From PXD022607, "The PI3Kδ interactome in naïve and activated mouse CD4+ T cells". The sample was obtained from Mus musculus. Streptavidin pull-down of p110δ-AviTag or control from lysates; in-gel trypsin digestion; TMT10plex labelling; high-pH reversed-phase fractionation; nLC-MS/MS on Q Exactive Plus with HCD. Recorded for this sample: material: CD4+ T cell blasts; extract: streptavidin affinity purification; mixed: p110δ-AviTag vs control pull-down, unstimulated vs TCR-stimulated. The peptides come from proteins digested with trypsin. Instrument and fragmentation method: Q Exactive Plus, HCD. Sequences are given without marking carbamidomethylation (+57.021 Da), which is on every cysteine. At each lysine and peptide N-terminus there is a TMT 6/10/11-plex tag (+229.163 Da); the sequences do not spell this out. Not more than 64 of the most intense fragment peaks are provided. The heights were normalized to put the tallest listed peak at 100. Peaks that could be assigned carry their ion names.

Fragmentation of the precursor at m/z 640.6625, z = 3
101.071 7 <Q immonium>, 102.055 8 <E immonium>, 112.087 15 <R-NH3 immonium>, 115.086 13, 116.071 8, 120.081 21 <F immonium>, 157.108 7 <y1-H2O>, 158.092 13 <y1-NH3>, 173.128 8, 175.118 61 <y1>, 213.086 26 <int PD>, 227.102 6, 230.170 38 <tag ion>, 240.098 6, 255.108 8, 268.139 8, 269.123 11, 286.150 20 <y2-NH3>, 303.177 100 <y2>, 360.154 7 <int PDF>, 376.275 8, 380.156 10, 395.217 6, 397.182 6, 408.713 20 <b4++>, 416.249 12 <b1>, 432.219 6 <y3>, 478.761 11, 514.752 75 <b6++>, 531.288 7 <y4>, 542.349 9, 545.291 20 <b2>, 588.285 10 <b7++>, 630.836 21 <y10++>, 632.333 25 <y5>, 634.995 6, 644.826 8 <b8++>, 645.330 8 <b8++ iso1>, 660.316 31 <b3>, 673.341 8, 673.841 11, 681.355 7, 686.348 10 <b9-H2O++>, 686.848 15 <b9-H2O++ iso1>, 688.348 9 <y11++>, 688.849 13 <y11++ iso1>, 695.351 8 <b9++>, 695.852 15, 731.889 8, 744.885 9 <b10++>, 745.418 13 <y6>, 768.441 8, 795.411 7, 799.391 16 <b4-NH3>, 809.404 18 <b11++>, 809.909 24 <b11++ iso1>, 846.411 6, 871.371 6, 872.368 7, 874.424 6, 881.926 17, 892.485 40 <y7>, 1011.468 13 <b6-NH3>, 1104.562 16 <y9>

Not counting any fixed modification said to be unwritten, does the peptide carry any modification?
No, there is none to report.

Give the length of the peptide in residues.
Peptide length = 13 residues.

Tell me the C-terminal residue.
It is arginine (R).

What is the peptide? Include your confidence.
{"WEDRPDFLTVEQR": 0.99}

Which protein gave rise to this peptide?
Tyrosine-protein kinase ZAP-70 (Zap70, P43404), residues 579 to 591.

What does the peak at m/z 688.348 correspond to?
That peak, m/z 688.348, is y11++: the last 11 residues (DRPDFLTVEQR), charge 2+.

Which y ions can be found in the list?
y1, y2, y3, y4, y5, y6, y7, y9, y10 and y11.